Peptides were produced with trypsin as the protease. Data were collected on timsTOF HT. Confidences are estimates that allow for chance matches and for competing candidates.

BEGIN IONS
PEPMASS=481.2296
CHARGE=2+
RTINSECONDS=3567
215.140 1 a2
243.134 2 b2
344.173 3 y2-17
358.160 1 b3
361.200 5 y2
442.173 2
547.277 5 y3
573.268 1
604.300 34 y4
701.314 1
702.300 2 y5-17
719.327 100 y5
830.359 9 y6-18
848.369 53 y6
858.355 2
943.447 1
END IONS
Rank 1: LEN(deam)GWWR, probability 99%
PTMs: deamidation on N3 | Formula: C45H60N12O12 | Precursor mass error: -0.7 ppm | Matched intensity: 97% | Backbone bonds with an ion: 5 of 6 | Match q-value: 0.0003 | Protein match: Uncharacterized protein (A0A6M4B741) | Position in protein: 326-332 | Measured neutral mass: 960.445 Da